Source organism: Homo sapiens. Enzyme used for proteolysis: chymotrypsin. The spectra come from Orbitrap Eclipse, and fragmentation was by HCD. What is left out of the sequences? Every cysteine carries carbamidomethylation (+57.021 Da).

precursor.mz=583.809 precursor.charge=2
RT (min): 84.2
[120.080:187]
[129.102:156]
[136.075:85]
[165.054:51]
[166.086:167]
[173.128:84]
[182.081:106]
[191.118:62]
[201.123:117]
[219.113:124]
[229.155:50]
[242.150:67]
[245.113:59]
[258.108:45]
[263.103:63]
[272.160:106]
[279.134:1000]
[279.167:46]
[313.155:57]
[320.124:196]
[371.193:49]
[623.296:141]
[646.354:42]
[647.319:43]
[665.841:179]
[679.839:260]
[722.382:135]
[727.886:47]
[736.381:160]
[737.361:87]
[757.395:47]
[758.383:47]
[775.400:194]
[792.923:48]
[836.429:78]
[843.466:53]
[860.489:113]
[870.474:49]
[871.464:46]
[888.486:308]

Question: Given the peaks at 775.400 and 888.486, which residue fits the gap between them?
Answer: The residue mass of leucine or isoleucine (L/I) is 113.084, which matches the gap of 113.086.

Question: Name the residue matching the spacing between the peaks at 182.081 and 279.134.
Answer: Observed difference: 97.053. Matching residue: proline (P). Residue mass: 97.053.

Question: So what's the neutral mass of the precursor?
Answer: Computed: 1165.603 Da. Method: (m/z − 1.00728) × 2.

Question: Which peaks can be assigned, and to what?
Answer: 182.081 [y1]; 279.134 [y2]; 646.354 [b5]; 775.400 [b6]; 888.486 [b7]; 757.395 [b6-18]; 758.383 [b6-17]; 870.474 [b7-18]; 871.464 [b7-17]; 860.489 [a7]; 242.150 [internal LQ]; 258.108 [internal QE]; 371.193 [internal LQE]; 120.080 [imm(F)]; 136.075 [imm(Y)]

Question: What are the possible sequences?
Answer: KLQEFELPY - 0.99

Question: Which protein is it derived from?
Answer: Sorting nexin-17 (SNX17, Q15036), residues 178 to 186.

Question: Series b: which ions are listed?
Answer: b5, b6 and b7.

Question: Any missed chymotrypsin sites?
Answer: 2, namely after L2 and F5.

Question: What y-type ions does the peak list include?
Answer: y1 and y2.